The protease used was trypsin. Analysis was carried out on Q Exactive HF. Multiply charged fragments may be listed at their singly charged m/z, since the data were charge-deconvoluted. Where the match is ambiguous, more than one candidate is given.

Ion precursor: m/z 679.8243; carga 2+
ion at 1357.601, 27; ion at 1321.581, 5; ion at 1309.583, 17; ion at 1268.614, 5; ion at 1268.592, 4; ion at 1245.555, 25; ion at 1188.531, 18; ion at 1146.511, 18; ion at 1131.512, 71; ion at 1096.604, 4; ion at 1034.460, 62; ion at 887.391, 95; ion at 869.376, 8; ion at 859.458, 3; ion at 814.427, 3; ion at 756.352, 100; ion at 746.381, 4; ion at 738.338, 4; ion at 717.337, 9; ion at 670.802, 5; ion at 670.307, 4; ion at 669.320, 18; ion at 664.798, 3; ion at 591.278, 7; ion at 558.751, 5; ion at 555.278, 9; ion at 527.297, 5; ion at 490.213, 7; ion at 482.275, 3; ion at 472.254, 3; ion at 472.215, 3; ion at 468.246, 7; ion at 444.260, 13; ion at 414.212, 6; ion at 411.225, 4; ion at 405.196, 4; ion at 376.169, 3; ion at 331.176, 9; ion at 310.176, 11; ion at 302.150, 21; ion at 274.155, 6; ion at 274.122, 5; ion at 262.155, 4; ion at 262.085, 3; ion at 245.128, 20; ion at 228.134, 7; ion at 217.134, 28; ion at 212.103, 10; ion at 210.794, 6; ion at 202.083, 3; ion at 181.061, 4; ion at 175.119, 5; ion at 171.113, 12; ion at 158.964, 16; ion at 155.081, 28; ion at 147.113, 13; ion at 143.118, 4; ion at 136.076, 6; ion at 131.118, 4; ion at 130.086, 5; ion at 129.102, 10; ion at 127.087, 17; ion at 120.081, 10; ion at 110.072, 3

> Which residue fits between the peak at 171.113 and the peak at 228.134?
The observed gap, 57.021, agrees with the residue mass of glycine (G), 57.021.

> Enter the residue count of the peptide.
It has 13 residues.

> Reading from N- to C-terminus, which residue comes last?
The residue is lysine (K).

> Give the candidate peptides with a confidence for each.
LGGPFMSNSGTYK 0.99

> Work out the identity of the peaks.
y1 at 147.113 | y2 at 310.176 | y3 at 411.225 | y4 at 468.246 | y5 at 555.278 | y6 at 669.320 | y7 at 756.352 | y8 at 887.391 | y9 at 1034.460 | y10 at 1131.512 | y11 at 1188.531 | y12 at 1245.555 | b2 at 171.113 | b3 at 228.134 | b5 at 472.254 | y1-H2O at 129.102 | y1-NH3 at 130.086 | y7-H2O at 738.338 | y8-H2O at 869.376 | a2 at 143.118 | a5 at 444.260 | internal GP-CO at 127.087 | internal GP at 155.081 | internal SN at 202.083 | internal GGP at 212.103 | internal PF-CO at 217.134 | internal PF at 245.128 | internal GPF at 302.150 | internal PFM at 376.169 | imm(F) at 120.081 | imm(Y) at 136.076

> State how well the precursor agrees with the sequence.
The expected m/z is 679.8241, making the error +0.3 ppm.

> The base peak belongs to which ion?
The signal at m/z 756.352 is annotated y7: the last 7 residues (SNSGTYK), charge 1+.

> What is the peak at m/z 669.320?
m/z 669.320 = y6; the last 6 residues (NSGTYK), charge 1+.

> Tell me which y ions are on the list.
y1, y2, y3, y4, y5, y6, y7, y8, y9, y10, y11 and y12.